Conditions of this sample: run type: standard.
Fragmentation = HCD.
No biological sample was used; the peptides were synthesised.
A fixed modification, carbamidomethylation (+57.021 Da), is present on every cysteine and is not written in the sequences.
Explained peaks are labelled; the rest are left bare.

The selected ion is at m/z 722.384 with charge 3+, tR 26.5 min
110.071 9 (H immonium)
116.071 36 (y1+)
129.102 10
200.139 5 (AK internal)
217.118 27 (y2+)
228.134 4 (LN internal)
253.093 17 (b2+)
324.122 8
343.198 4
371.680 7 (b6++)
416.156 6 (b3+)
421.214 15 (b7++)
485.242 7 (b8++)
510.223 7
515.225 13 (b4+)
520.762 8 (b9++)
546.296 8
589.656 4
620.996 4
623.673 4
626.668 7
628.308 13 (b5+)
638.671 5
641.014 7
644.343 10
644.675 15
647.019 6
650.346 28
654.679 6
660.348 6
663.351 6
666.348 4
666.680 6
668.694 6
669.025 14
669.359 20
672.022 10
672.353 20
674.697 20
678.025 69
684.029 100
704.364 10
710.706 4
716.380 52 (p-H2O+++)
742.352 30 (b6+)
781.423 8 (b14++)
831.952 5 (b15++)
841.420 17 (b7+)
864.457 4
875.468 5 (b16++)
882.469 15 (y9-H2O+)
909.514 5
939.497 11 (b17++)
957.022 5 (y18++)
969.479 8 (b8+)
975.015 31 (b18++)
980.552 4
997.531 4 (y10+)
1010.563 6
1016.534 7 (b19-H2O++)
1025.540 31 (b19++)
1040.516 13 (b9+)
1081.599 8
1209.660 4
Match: HDYVLNVQAKPKPATSQATP (confidence 99%)
Calculated mass: 2164.1277 Da; Cleavages seen: 15 of 19; Neutral mass: 2164.130 Da